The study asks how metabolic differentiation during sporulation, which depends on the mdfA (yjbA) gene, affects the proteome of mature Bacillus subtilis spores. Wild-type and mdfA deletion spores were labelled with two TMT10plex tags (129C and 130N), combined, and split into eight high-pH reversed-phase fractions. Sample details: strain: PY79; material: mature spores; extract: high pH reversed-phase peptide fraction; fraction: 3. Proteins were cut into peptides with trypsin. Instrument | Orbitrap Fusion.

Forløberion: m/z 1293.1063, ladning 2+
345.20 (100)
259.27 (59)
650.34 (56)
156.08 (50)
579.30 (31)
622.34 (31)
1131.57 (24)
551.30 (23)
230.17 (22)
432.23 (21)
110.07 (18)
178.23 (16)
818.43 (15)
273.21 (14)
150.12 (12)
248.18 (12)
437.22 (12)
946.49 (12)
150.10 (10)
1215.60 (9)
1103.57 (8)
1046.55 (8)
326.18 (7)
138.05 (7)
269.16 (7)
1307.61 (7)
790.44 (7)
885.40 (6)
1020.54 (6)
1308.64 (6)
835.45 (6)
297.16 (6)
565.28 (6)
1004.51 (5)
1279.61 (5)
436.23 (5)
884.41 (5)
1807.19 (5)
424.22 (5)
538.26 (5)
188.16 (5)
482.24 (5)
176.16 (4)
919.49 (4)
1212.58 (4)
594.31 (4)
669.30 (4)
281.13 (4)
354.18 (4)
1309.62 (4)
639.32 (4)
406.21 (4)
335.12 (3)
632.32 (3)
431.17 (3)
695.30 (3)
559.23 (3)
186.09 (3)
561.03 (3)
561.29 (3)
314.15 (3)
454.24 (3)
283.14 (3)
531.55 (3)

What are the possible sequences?
[TMT6plex]-N[Deamidated]SFAPAQGQM[Oxidation]PPTQGGMGQQGLH, high

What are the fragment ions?
110.07 is imm(H), 156.08 is y1, 186.09 is int QG, 230.17 is whole tag, 269.16 is y2, 297.16 is int PAQ, 314.15 is int QGQ, 326.18 is y3, 345.20 is b1, 354.18 is int PAQG, 424.22 is int PPTQ, 432.23 is b2, 436.23 is y4-H2O, 437.22 is y4-NH3, 454.24 is y4, 482.24 is int PAQGQ, 538.26 is int PPTQGG, 551.30 is a3, 561.29 is b3-H2O, 565.28 is y5-NH3, 579.30 is b3, 622.34 is a4, 632.32 is b4-H2O, 639.32 is y6, 650.34 is b4, 790.44 is a6, 818.43 is b6, 884.41 is y9, 946.49 is b7, 1103.57 is a9, 1131.57 is b9, 1307.61 is y13

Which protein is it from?
Spore coat protein F-like protein YhcQ (yhcQ, P54601), residues 195 to 217.

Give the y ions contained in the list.
y1, y2, y3, y4, y6, y9 and y13.

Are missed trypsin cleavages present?
No missed sites.